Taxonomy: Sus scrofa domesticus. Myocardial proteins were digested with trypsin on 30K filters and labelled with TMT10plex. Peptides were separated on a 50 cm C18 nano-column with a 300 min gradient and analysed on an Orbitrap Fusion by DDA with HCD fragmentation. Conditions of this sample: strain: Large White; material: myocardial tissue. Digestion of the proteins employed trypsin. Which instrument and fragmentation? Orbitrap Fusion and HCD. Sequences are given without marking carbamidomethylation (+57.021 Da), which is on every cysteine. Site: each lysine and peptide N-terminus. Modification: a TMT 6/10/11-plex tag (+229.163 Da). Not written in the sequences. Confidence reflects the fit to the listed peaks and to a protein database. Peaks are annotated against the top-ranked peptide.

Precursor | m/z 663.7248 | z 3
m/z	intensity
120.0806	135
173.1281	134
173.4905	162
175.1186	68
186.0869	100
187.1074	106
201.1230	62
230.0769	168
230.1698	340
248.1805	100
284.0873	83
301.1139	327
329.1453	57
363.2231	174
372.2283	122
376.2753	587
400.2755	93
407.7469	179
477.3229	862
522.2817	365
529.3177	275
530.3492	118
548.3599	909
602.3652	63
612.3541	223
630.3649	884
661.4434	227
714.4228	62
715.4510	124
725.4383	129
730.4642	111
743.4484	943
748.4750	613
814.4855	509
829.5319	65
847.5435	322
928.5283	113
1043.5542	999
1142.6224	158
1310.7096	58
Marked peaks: SL-CO internal 173.1281, AN internal 186.0869, VS internal 187.1074, SL internal 201.1230, ND internal 230.0769, cleaved tag 230.1698, AND internal 301.1139, NDV internal 329.1453, y1 376.2753, b2 400.2755, y2 477.3229, b3 529.3177, y3-H2O 530.3492, y3 548.3599, b4-H2O 612.3541, b4 630.3649, y4 661.4434, a5 715.4510, b5-H2O 725.4383, y5-H2O 730.4642, b5 743.4484, y5 748.4750, b6 814.4855, y6-H2O 829.5319, y6 847.5435, b7 928.5283, b8 1043.5542, b9 1142.6224, b11-H2O 1310.7096
Proposed peptide: GLETIANDVVSLATK
Certainty: near certain, 99%
Monoisotopic mass: 1988.1560 Da
Precursor mass error: -1.7 ppm
Intensity explained: 86%
Order not fixed by the main ion series: G1-L2